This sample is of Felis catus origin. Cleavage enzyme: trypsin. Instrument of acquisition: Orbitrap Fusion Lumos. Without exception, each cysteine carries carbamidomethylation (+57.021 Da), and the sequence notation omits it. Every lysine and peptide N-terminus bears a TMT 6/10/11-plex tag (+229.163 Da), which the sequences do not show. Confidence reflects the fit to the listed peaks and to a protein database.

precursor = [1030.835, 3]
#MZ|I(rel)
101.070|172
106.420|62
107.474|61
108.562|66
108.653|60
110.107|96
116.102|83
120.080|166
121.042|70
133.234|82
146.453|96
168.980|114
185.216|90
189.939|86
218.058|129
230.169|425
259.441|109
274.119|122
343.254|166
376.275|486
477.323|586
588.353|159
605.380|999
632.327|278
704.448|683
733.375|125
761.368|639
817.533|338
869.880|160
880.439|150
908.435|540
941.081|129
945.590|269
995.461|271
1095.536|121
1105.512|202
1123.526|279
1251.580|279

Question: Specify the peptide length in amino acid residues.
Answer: 22 residues in total.

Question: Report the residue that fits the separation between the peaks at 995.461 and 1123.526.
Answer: Here the gap is 128.065, a match for glutamine (Q) with its residue mass of 128.059.

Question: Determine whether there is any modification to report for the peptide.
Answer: None.

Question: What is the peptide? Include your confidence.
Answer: ICEEFSQQADDQGCFTQLVQTK, near certain

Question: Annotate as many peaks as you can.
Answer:
y1	376.275
y2	477.323
y3	605.380
y4	704.448
y5	817.533
y6	945.590
b1	343.254
b3	632.327
b4	761.368
b5	908.435
b6	995.461
b7	1123.526
b8	1251.580
y3-NH3	588.353
b7-H2O	1105.512
a4	733.375
a5	880.439
a7	1095.536
int GC	218.058
Imm-Q	101.070
Imm-F	120.080
whole tag	230.169

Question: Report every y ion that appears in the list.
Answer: y1, y2, y3, y4, y5 and y6.

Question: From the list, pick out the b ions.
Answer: b1, b3, b4, b5, b6, b7 and b8.

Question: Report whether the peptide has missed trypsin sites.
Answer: Count: 0.